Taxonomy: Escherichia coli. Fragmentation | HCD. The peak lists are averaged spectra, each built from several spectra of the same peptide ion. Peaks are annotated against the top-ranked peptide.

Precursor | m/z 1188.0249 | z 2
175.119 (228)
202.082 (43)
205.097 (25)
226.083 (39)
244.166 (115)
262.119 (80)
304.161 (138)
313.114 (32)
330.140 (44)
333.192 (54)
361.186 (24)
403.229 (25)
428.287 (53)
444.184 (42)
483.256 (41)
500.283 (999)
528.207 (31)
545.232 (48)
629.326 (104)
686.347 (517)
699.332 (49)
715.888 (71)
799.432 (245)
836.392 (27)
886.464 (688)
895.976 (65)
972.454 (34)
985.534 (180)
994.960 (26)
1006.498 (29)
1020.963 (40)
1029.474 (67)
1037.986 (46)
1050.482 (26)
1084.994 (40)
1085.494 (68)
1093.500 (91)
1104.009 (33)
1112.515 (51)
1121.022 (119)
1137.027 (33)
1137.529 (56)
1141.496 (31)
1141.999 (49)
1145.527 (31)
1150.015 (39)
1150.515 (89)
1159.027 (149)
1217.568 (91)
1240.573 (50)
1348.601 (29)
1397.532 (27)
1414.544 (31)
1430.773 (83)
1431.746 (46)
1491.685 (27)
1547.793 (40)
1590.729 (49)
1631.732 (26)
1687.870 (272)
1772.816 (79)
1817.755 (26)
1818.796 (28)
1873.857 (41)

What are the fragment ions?
y1 +R 175.119 | y2 +E 304.161 | y3 +V 403.229 | y4 +P 500.283 | y5 +E 629.326 | y6 +G 686.347 | y7 +L 799.432 | y8 +S 886.464 | y9 +V 985.534 | b2 +SN 202.082 | b3 +Q 330.140 | b4 +N 444.184 | b5 +T 545.232 | y4-NH3 483.256 | b3-NH3 313.114 | b5-NH3 528.207

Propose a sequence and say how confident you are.
#1 SNQNTC(-17.03)INQM(+15.99)PC(+57.02)VSLGEPVER	99%